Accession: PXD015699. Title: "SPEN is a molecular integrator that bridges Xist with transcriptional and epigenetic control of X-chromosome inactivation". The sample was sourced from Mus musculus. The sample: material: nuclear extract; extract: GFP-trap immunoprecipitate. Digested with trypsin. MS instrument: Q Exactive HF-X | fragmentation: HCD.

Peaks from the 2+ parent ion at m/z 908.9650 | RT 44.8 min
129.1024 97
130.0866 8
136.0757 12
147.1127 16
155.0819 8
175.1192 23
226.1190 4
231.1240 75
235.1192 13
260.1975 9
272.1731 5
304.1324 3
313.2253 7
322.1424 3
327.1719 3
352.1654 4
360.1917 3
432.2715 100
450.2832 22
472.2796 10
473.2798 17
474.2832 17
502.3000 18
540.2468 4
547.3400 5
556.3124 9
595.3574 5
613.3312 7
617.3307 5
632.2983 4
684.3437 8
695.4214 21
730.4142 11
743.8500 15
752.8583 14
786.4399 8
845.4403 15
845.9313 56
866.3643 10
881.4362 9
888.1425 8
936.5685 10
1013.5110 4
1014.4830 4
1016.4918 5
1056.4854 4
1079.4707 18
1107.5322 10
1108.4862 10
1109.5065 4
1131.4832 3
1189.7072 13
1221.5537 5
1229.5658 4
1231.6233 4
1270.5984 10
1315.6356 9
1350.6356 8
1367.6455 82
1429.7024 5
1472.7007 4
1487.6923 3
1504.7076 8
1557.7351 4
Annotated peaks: {"y1": 147.1127, "y2": 260.1975, "y4": 502.3000, "y5": 617.3307, "y6": 730.4142, "y7": 845.4403, "y9": 1107.5322, "y10": 1270.5984, "y11": 1367.6455, "y12": 1504.7076, "y12++": 752.8583, "b3": 313.2253, "b4": 450.2832, "b5": 547.3400, "b11": 1315.6356, "b13": 1557.7351, "y1-H2O": 129.1024, "y1-NH3": 130.0866, "y11-NH3": 1350.6356, "y12-NH3": 1487.6923, "y12-H2O++": 743.8500, "b4-H2O": 432.2715, "internal HP": 235.1192, "Y immonium": 136.0757}
Top hit: ALKHPYFDDLDNQIK (0.99)
Elemental formula: C83H125N21O25 | Error: -0.1 ppm | Matched intensity: 54% | Bond coverage: 10 of 14 | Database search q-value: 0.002 | Observed mass: 1815.915 Da | Peptide ends: one end was not made by the enzyme | Order not shown by the fragments: A1-K3, F7-D8, N12-Q13